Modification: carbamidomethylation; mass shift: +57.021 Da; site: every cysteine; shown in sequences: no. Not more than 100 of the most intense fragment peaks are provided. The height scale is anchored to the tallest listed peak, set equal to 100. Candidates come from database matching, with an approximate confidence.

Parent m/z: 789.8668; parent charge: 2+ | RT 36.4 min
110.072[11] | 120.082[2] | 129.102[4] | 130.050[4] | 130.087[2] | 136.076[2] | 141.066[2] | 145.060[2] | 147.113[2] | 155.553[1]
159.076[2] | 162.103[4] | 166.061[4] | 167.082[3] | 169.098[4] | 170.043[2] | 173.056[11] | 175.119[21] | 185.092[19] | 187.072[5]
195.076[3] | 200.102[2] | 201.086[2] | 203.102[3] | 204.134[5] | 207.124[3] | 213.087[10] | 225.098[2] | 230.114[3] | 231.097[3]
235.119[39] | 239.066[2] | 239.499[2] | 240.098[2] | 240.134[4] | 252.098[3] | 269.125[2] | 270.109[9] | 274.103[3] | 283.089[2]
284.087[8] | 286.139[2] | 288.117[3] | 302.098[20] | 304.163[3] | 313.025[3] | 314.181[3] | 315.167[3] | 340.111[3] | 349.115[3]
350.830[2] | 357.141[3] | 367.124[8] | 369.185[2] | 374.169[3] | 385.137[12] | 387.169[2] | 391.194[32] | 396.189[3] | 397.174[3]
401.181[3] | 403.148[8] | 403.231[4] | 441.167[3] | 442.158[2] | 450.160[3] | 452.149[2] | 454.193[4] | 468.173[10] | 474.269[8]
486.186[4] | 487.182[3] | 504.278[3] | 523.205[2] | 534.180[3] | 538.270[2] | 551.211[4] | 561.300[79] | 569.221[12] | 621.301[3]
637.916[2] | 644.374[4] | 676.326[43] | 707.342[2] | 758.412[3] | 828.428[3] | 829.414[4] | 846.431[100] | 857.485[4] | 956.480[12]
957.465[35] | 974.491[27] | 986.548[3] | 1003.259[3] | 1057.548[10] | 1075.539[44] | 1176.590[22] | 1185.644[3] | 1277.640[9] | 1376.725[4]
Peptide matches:
1) N(deam)GETTTQGLDGLSER 0.99
Share of listed intensity explained: 68%; Precursor neutral mass: 1577.719 Da; Residues whose order the peaks leave open: N1-G2, G8-L9
Assigned peaks: 145.060 a2; 159.076 internal-GE-CO; 173.056 b2; 175.119 y1; 185.092 internal-TT-H2O; 187.072 internal-GE; 203.102 internal-TT; 213.087 internal-ET-H2O; 230.114 internal-TQ; 231.097 internal-ET; 270.109 internal-GET-H2O; 274.103 a3; 284.087 b3-H2O; 286.139 internal-GLD; 288.117 internal-GET; 302.098 b3; 304.163 y2; 374.169 y3-NH3; 385.137 b4-H2O; 391.194 y3; 403.148 b4; 486.186 b5-H2O; 504.278 y4; 538.270 y10 2+; 561.300 y5; 676.326 y6; 828.428 y8-H2O; 829.414 y8-NH3; 846.431 y8; 956.480 y9-H2O; 957.465 y9-NH3; 974.491 y9; 1075.539 y10; 1176.590 y11; 1277.640 y12

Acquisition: The sample was prepared from Homo sapiens. How were the ions fragmented? By HCD.